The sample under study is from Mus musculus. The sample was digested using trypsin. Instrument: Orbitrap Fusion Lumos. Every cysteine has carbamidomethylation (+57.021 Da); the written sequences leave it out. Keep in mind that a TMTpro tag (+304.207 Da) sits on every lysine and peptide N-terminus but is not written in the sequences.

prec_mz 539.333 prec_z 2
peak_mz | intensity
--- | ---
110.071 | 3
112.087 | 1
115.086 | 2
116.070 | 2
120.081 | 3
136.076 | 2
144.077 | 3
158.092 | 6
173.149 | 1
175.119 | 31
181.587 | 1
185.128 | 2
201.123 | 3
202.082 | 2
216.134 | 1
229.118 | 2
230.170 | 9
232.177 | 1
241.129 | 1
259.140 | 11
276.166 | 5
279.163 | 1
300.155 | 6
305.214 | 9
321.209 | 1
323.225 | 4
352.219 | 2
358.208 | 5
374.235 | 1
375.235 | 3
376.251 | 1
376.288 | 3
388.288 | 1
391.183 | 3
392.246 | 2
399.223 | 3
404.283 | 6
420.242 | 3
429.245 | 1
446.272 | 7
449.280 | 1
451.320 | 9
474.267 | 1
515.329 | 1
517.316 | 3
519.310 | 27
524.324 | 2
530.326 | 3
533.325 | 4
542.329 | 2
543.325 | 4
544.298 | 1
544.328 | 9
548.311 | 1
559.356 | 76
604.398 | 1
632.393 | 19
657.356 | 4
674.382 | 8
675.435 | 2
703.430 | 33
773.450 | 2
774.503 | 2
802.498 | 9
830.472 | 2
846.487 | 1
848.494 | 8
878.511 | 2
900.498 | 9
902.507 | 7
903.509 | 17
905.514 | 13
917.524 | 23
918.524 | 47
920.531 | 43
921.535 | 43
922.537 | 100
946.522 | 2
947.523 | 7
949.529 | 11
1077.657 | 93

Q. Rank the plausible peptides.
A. VDLAVTR, very high, 99%

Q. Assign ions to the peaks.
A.
112.087  imm(R-NH3)
158.092  y1-NH3+
175.119  y1+
259.140  y2-NH3+
276.166  y2+
300.155  int DLA
305.214  intact tag
358.208  y3-NH3+
375.235  y3+
376.288  a1+
399.223  int DLAV
404.283  b1+
429.245  y4-NH3+
446.272  y4+
519.310  b2+
530.326  prec-H2O++
542.329  y5-NH3+
559.356  y5+
604.398  a3+
632.393  b3+
657.356  y6-NH3+
674.382  y6+
675.435  a4+
703.430  b4+
774.503  a5+
802.498  b5+
1077.657  prec+

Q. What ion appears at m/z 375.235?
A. At m/z 375.235: y3+, corresponding to the last 3 residues (VTR), charge 1+.

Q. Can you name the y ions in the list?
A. y1, y2, y3, y4, y5 and y6.

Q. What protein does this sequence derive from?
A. RNA-binding protein 28 (Rbm28, Q8CGC6), residues 404 to 410.

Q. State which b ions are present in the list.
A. b1, b2, b3, b4 and b5.